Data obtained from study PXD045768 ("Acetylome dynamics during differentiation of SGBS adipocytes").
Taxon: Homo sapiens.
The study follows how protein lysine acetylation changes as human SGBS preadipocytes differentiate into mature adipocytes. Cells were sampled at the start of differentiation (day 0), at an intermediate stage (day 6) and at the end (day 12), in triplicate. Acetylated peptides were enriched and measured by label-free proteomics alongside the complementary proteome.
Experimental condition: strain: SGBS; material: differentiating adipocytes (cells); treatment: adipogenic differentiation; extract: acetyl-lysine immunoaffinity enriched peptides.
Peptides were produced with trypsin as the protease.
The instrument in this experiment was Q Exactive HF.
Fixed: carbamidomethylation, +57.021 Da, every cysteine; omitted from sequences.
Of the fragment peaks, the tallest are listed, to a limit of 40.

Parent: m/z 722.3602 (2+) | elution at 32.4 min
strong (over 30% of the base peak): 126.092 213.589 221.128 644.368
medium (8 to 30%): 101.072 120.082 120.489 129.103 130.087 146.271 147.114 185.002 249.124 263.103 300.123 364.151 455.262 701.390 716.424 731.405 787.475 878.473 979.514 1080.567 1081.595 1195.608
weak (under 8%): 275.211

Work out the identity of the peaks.
y1 +K 147.114 | y2 +K 275.211 | y6 644.368 | y7 +S 731.405 | y8 +F 878.473 | y9 +T 979.514 | y10 +T 1080.567 | y11 +D 1195.608 | b2 +TF 249.124 | b3 +D 364.151 | y1-H2O 129.103 | y1-NH3 130.087 | a2 221.128 | int. FD 263.103 | immonium F 120.082

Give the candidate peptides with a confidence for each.
TFDTTFSPNTGKK
Assignment confidence: 99%

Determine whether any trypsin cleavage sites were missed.
1 found, after K12.

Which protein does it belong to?
Non-selective voltage-gated ion channel VDAC2 (VDAC2, P45880), residues 109 to 121.

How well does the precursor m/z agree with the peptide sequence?
The calculated m/z equals 722.3594; accordingly, the error equals +1.2 ppm.